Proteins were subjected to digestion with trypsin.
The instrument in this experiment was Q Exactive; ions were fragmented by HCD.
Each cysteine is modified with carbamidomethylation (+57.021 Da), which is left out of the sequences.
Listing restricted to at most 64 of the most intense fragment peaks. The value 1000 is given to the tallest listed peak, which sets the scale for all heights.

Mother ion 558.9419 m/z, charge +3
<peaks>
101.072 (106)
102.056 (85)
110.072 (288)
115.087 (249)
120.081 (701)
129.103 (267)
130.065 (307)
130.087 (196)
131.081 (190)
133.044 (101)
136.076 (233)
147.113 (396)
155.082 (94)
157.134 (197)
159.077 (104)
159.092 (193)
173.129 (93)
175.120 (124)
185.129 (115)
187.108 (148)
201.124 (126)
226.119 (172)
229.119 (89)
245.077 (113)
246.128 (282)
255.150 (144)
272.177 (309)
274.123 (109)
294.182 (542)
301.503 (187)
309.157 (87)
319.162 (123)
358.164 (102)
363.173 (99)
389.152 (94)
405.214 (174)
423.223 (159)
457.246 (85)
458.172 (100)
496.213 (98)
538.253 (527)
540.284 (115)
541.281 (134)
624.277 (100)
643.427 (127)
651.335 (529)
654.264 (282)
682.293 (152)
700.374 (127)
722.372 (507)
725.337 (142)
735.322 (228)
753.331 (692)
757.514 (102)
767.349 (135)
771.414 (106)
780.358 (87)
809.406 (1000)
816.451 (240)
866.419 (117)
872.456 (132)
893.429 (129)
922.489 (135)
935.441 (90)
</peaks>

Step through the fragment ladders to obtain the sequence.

The precursor at m/z 558.9419 with charge 3+ has a neutral mass of 1673.804 Da.

y ladder, starting at 19.018 for water plus a proton, read from the C-terminus:
y1 147.113: +128.095 = K
y2 294.182: +147.069 = F
y3 423.223: +129.041 = E
y4 538.253: +115.030 = D
y5 651.335: +113.082 = L/I
y6 722.372: +71.037 = A
y7 809.406: +87.034 = S
y8 922.489: +113.083 = L/I
Gap from the last y ion to MH+: 752.32 = an unassigned stretch

b series, N-terminal residue first, counted from a proton (1.007):
b ion 496.213: +495.206 = an unassigned stretch
b ion 682.293: +186.080 = W
b ion 753.331: +71.038 = A
b ion 866.419: +113.088 = L/I

Result: <495.206>WALSALDEFK, incomplete where a mass is shown. Leu and Ile weigh the same, so both are written L.

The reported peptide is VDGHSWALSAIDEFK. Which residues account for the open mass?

VDGHS accounts for the 495.206 gap (calc. 495.208).
Its calculated mass is 1673.805 Da, and the precursor gives 1673.804.

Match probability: 99%
Marked peaks: 809.406 -> y7 | 120.081 -> imm. F | 753.331 -> b7 | 294.182 -> y2 | 651.335 -> y5 | 538.253 -> y4 | 722.372 -> y6 | 147.113 -> y1 | 110.072 -> imm. H | 129.103 -> y1-H2O | 735.322 -> b7-H2O | 157.134 -> int. AL-CO | 130.087 -> y1-NH3 | 159.092 -> imm. W | 131.081 -> int. SA-CO | 405.214 -> y3-H2O | 423.223 -> y3 | 682.293 -> b6 | 187.108 -> a2 | 725.337 -> a7 | 922.489 -> y8 | 201.124 -> int. LS | 866.419 -> b8 | 185.129 -> int. AL | 245.077 -> int. DE | 159.077 -> int. SA | 358.164 -> int. IDE | 496.213 -> b5 | 173.129 -> int. LS-CO | 935.441 -> b9-H2O | 229.119 -> int. ID | 102.056 -> imm. E